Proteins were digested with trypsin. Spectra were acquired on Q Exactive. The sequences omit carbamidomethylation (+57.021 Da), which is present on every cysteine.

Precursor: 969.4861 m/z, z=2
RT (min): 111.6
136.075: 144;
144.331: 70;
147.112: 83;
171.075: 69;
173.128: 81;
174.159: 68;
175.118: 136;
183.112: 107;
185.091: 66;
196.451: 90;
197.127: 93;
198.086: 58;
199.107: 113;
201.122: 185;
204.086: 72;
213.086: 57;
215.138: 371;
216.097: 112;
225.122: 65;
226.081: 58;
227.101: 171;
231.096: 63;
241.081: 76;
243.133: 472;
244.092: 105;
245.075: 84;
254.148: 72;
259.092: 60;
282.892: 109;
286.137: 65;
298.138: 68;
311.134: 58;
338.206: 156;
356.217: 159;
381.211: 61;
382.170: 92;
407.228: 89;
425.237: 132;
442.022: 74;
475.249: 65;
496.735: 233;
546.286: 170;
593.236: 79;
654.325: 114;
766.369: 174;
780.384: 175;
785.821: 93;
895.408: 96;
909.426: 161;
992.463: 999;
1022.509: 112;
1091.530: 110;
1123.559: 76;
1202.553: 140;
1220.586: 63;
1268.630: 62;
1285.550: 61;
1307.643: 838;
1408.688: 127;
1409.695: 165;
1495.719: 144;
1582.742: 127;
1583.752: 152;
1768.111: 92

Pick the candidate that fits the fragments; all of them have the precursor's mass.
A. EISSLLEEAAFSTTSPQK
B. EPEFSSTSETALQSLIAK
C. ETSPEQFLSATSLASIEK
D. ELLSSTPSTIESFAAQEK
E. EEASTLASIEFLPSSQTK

Best fit: D

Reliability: very high, 99%
Matched peaks:
mz,ion
1307.64,y12
243.13,b2
215.14,a2
780.38,y7
546.29,y5
1409.70,y13 iso1
909.43,y8
356.22,b3
338.21,b3-H2O
1583.75,y15 iso1
1495.72,y14
425.24,b4-H2O
1408.69,y13
1582.74,y15
654.33,y12++
1022.51,y9
147.11,y1
1123.56,y10
475.25,y4
286.14,internal-STP
225.12,b2-H2O
Probably mixed in: MSQYTASLQNTSDEEEVPEAYLRED, 3+, precursor 969.10. Ions: y6 766.37, y7 895.41, y8 992.46, y9 1091.53